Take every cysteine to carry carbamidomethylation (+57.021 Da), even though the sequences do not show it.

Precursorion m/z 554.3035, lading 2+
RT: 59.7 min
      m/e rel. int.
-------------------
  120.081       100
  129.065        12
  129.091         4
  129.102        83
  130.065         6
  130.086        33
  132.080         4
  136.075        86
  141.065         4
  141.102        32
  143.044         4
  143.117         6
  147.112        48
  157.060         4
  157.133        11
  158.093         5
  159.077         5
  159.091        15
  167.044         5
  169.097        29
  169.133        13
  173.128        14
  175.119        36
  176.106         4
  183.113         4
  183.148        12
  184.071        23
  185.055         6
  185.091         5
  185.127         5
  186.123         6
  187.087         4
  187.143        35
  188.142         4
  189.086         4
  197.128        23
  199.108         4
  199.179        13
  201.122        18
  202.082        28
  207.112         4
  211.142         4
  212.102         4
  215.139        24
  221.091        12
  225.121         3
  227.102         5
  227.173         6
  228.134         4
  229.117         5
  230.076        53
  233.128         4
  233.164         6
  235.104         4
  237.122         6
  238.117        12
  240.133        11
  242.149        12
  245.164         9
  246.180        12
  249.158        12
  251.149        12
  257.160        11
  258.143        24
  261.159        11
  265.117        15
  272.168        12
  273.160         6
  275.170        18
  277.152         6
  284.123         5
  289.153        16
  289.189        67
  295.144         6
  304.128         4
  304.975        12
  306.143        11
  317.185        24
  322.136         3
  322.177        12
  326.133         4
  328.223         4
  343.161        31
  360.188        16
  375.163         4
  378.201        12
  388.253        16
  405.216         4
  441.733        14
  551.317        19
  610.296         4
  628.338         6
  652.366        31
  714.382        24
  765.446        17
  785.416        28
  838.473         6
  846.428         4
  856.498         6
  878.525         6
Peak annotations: y1-H2O (129.102), y1-NH3 (130.086), imm. Y (136.075), y1 (147.112), a2 (202.082), b2 (230.076), y2-H2O (257.160), y2-NH3 (258.143), y2 (275.170), b3-NH3 (326.133), int. LIT (328.223), b3 (343.161), int. ITY-H2O (360.188), int. ITY (378.201), y3 (388.253), y4 (551.317), y5 (652.366), y6 (765.446), y7 (878.525)
Likeliest peptide: NDLITYLQK
Probability: 99%
Mods: none
Molecular formula: C50H82N12O16
Calculated monoisotopic mass: 1106.5972 Da
Explained intensity: 36%
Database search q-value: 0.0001
Protein's organism: Mus musculus
Order not shown by the fragments: N1-D2

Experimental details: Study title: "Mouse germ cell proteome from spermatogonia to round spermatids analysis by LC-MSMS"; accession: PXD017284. Biological source: Mus musculus. Experimental condition: material: male germ cells; fraction: fraction 3. The digestion used trypsin. Fragmentation was carried out by HCD, with Q Exactive HF as the instrument.